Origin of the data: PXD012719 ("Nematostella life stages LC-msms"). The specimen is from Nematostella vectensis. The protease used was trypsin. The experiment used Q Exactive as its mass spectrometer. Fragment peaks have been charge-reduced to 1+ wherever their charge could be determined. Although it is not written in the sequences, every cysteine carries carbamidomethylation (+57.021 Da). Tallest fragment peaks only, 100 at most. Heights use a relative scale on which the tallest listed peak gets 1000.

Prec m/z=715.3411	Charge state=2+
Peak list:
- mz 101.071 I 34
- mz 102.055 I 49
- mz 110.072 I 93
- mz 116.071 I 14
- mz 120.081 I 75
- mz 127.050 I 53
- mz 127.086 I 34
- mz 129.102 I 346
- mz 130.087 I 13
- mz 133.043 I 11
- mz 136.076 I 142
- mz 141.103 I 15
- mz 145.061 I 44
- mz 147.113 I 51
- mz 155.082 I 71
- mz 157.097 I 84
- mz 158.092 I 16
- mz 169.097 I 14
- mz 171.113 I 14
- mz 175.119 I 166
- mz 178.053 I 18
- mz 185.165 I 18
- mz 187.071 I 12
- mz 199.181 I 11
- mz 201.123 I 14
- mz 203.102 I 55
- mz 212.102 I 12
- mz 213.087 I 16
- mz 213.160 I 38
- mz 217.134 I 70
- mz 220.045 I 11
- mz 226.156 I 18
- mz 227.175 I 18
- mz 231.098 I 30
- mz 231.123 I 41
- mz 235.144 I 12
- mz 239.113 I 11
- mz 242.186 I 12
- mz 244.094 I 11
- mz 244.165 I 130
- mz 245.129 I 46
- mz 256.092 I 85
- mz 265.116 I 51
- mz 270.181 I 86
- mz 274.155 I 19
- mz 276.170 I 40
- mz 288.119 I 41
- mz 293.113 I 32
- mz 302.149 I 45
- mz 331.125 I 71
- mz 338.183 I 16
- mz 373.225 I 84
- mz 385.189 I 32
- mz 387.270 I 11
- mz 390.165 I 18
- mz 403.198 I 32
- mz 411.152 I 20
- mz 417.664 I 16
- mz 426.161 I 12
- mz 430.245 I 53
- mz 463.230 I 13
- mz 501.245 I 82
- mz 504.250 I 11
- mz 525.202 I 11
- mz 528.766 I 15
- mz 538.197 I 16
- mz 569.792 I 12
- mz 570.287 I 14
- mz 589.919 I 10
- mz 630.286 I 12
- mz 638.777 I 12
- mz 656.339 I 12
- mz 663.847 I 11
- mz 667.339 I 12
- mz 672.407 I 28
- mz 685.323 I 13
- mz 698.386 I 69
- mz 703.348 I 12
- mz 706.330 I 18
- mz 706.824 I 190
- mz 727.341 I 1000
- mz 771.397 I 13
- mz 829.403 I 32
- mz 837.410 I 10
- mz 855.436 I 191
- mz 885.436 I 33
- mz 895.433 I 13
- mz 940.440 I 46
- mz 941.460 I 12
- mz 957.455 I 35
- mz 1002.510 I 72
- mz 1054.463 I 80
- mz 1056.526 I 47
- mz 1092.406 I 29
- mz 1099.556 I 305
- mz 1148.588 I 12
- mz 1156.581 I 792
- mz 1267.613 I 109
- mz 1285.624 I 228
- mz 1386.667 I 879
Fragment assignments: 102.06 = E immonium, 120.08 = F immonium, 127.09 = internal GP-CO, 136.08 = Y immonium, 145.06 = b1, 155.08 = internal GP, 158.09 = y1-NH3, 175.12 = y1, 187.07 = internal EG, 217.13 = internal PF-CO, 226.16 = internal KP, 245.13 = internal PF, 256.09 = b2-H2O, 276.17 = internal FK, 293.11 = internal EY, 302.15 = internal GPF, 331.13 = b3, 338.18 = y2, 373.23 = internal PFK, 390.17 = internal PEY, 430.25 = internal GPFK, 501.25 = y3, 569.79 = y9-H2O²⁺, 630.29 = y4, 685.32 = b6-H2O, 703.35 = b6, 706.33 = prec-H2O²⁺, 706.82 = prec-NH3²⁺, 727.34 = y5, 855.44 = y6, 1002.51 = y7, 1099.56 = y8, 1156.58 = y9, 1267.61 = y10-H2O, 1285.62 = y10
Match: (+43.01)-TEGPFKPEYYR
Chance of being right: 85%
Close rivals: none close
Modified residues: carbamylation on the N-terminus; Formula: C66H92N16O20; Monoisotopic mass: 1428.6674 Da; Bonds covered: 10 of 10; Protein: Adenosylhomocysteinase (NEMVEDRAFT_v1g234207, A7RME1); Taxon: Nematostella vectensis